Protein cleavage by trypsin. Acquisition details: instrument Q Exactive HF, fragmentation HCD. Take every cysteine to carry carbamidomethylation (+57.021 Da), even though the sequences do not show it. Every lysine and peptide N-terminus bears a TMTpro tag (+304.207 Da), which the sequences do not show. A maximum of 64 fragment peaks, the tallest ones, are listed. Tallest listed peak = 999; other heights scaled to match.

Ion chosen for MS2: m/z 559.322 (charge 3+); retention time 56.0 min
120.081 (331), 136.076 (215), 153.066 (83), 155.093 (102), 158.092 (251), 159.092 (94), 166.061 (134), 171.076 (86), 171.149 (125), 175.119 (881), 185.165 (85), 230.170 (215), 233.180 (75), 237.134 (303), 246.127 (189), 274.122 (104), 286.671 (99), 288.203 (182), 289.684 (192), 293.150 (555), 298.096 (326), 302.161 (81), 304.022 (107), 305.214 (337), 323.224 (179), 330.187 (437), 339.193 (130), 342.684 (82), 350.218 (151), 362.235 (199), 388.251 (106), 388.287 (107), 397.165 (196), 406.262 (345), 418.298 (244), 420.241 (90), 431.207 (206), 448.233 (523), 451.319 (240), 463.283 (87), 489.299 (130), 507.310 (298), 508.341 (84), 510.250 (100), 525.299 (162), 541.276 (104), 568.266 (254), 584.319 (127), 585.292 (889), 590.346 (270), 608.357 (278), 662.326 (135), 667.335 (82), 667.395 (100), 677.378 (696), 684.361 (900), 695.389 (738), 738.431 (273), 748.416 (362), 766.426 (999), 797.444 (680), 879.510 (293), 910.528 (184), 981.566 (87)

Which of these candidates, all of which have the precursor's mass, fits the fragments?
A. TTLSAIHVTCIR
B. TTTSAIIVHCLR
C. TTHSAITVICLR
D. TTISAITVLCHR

The answer is TTTSAIIVHCLR, option B.

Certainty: secure
Fragment annotation: b5 at 766.43; y5 at 684.36; y4 at 585.29; y1 at 175.12; b4 at 695.39; b4-H2O at 677.38; y6 at 797.44; y4²⁺ at 293.15; y3 at 448.23; b5-H2O at 748.42; b1 at 406.26; tag ion at 305.21; internal HC at 298.10; internal VH at 237.13; b2 at 507.31; b6 at 879.51; b3 at 608.36; a5 at 738.43; b3-H2O at 590.35; y4-NH3 at 568.27; y1-NH3 at 158.09; y3-NH3 at 431.21; internal VHC at 397.17; internal CL-CO at 246.13; y7 at 910.53; y2 at 288.20; internal IVH at 350.22; b2-H2O at 489.30; internal CL at 274.12; a4 at 667.40; internal IVHC at 510.25; y8 at 981.57; y5-NH3 at 667.34; y5²⁺ at 342.68